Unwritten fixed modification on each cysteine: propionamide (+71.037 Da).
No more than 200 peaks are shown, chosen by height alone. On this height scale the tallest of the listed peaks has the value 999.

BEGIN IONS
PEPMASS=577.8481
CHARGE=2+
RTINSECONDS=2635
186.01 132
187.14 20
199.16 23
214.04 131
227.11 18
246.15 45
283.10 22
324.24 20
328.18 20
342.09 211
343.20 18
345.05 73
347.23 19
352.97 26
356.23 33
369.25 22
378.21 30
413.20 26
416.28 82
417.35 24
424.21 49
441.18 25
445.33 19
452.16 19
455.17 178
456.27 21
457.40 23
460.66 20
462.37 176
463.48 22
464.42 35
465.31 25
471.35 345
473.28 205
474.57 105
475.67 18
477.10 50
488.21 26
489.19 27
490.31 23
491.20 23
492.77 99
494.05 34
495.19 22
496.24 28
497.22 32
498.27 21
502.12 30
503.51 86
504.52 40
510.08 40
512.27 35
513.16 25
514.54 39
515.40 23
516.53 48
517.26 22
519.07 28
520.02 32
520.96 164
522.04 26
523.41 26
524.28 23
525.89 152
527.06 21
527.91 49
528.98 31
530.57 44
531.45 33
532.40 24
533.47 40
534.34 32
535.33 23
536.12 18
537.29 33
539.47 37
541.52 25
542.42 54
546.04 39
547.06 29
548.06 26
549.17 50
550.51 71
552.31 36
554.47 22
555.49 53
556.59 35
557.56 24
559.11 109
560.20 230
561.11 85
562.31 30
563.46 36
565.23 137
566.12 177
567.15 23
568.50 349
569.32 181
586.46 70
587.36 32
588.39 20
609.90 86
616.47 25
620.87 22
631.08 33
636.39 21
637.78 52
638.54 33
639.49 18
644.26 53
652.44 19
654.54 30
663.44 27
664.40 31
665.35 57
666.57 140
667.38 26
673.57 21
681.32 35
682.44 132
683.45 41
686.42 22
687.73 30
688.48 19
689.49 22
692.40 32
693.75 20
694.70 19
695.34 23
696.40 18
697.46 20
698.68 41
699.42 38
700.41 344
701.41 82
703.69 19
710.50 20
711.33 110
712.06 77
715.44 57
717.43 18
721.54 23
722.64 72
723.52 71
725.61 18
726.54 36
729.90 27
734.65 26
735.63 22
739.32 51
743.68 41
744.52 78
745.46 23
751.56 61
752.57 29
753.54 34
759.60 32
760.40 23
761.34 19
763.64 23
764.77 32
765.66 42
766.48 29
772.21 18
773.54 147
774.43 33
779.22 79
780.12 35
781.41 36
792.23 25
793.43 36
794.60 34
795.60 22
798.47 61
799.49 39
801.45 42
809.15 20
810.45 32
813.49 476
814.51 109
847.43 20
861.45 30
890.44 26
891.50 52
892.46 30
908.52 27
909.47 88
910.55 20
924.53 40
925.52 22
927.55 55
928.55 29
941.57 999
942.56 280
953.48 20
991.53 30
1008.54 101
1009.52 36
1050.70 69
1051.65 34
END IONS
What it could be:
- NVQINIGAVVK [confident, 99%]
Mods: none | Chemical formula: C51H91N15O15 | Calculated monoisotopic mass: 1153.6819 Da | Error: -0.2 ppm | Share of listed intensity explained: 40% | Cleavages seen: 9 of 10 | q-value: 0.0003
Fragment annotation: 941.57 is y9, 813.49 is y8, 568.50 is prec-H2O++, 471.35 is y9++, 700.41 is y7, 942.56 is y9 iso1, 342.09 is b3, 473.28 is y5, 455.17 is b4, 520.96 is y10++, 682.44 is b6, 186.01 is a2, 214.04 is b2, 814.51 is y8 iso1, 1008.54 is b10, 909.47 is b9, 701.41 is y7 iso1, 416.28 is y4, 665.35 is b6-NH3, 891.50 is b9-H2O, 246.15 is y2, 1009.52 is b10 iso1, 793.43 is b8-NH3, 810.45 is b8, 664.40 is b6-H2O, 991.53 is b10-NH3, 417.35 is y4 iso1, 910.55 is b9 iso1

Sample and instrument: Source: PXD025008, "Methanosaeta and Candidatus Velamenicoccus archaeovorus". Experimental condition: run type: fraction series; organism: Methanosaeta and Candidatus Velamenicoccus archaeovorus (enrichment culture); material: cells; medium: methanogenic medium with limonene as carbon source; fraction: gel slice 02. Proteins were subjected to digestion with trypsin. Precursors were fragmented using CID; instrument: LTQ Orbitrap Velos. MS2 resolution: low (0.5 m/z tolerance).